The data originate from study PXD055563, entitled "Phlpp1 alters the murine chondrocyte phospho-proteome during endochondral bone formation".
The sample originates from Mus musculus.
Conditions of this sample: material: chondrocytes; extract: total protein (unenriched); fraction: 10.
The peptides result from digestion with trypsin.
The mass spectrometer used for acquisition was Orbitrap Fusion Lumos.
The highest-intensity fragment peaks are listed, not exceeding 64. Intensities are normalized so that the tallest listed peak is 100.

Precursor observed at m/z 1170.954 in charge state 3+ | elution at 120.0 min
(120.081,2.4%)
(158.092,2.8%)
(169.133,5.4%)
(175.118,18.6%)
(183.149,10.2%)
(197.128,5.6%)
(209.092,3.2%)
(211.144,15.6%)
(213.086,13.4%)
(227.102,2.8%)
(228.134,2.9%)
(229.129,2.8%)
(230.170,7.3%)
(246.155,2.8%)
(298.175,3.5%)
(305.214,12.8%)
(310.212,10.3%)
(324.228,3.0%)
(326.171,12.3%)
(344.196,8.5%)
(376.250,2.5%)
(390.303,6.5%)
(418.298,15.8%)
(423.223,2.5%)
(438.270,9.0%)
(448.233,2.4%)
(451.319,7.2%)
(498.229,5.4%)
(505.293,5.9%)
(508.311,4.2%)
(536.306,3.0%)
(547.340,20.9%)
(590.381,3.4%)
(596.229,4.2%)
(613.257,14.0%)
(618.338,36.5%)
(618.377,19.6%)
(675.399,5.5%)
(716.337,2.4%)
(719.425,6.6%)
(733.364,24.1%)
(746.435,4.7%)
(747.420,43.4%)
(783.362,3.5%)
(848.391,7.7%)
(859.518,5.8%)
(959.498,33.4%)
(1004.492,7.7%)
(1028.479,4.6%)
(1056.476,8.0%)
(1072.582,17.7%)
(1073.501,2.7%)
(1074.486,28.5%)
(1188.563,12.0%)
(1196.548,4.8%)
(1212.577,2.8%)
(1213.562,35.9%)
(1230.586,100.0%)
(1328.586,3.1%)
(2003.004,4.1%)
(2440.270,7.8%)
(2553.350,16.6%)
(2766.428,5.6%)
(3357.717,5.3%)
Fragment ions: {"175.12": "y1 +R", "246.16": "y2 +A", "448.23": "y4 +AM", "618.34": "y6 +VA", "733.36": "y7 +D", "848.39": "y8 +D", "1004.49": "y9 +R", "1230.59": "y11 +PE", "418.30": "b1 +[+304.2071]-L", "547.34": "b2 +E", "618.38": "b3 +A", "747.42": "b4 +E", "959.50": "b6 +PD", "1072.58": "b7 +L", "158.09": "y1-NH3", "229.13": "y2-NH3", "716.34": "y7-NH3", "1212.58": "y11-H2O", "1213.56": "y11-NH3", "1328.59": "y12-NH3", "390.30": "a1", "590.38": "a3", "719.43": "a4", "169.13": "int(PV-CO)", "183.15": "int(LP-CO)", "197.13": "int(PV)", "209.09": "int(EP-H2O)", "211.14": "int(LP)", "213.09": "int(PD)", "227.10": "int(EP)", "228.13": "int(VQ)", "310.21": "int(PLV)", "324.23": "int(LPL)", "326.17": "int(PDL)", "344.20": "int(PVF)", "423.22": "int(PDLP)", "438.27": "int(PLVQ)", "498.23": "int(DPER)", "536.31": "int(PDLPL)", "613.26": "int(PERDD)", "120.08": "immonium F", "305.21": "tag ion"}
Best candidate: [+304.2071]-LEAEPDLPLVQPVFITVDPERDDVAAMAR
Est. probability: 0.99
Modifications: a TMTpro tag on the N-terminus
Calculated mass: 3509.8401 Da
Share of listed intensity explained: 78%
Cleavages seen: 14 of 28
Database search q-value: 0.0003
From protein: Protein SCO2 homolog, mitochondrial (Sco2, Q8VCL2)
Order not shown by the fragments: P5-D6, P8-D18, P19-E20, V24-A25, A26-M27